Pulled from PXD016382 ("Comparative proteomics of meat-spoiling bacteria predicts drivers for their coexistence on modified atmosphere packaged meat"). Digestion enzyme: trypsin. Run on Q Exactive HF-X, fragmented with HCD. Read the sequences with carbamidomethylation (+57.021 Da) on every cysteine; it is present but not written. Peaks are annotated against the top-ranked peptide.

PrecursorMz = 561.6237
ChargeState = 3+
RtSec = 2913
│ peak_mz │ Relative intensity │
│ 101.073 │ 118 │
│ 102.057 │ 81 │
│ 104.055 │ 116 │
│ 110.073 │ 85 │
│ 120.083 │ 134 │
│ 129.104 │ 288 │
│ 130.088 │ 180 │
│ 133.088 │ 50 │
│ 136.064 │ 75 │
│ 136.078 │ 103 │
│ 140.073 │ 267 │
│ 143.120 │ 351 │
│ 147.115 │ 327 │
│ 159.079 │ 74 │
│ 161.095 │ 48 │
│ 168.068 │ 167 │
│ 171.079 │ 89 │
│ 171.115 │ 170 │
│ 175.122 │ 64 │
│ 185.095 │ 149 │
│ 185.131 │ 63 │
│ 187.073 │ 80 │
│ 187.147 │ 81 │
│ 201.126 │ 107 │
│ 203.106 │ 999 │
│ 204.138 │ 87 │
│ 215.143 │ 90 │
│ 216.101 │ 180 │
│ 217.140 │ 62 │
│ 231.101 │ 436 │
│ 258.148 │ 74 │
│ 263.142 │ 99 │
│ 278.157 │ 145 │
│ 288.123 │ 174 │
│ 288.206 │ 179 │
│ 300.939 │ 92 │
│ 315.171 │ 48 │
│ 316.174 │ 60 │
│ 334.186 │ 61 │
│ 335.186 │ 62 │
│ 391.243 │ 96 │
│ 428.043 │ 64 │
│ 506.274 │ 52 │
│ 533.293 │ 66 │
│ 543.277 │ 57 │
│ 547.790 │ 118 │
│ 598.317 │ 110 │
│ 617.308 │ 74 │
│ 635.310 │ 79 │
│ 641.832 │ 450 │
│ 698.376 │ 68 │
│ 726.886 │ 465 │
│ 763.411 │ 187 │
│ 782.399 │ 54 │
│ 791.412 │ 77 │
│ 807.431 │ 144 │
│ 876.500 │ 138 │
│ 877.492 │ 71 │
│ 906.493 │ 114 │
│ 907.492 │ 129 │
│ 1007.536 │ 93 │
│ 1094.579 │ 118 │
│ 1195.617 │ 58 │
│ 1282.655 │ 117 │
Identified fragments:
- y1 +K, 147.115
- y2 +M, 278.157
- y3 +L, 391.243
- y4 +D, 506.274
- y5 +E, 635.310
- y6 +K, 763.411
- y7 +I, 876.500
- y8 +M, 1007.536
- y9 +S, 1094.579
- y9²⁺, 547.790
- y10 +T, 1195.617
- y10²⁺, 598.317
- y11 +S, 1282.655
- y11²⁺, 641.832
- y12²⁺ +I, 698.376
- y13²⁺ +G, 726.886
- y14²⁺ +E, 791.412
- b2 +TE, 231.101
- b3 +G, 288.123
- y1-H2O, 129.104
- y1-NH3, 130.088
- y5-H2O, 617.308
- y14-H2O²⁺, 782.399
- a2, 203.106
- internal-GI-CO, 143.120
- internal-EG-CO, 159.079
- internal-GI, 171.115
- internal-EG, 187.073
- internal-IS, 201.126
- internal-KE, 258.148
- imm(E), 102.057
- imm(M), 104.055
Candidate sequences: {"TEGISTSMIKEDLMK": "99%"}
Calculated monoisotopic mass: 1681.8267 Da | Mass error: +13.4 ppm | Bond coverage: 14 of 14 | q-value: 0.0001 | Protein match: Glycerol-3-phosphate cytidylyltransferase (tagD, A0A1D2L505) | Location: 114-128 | Taxon: Brochothrix thermosphacta | Stretches of unproven order: none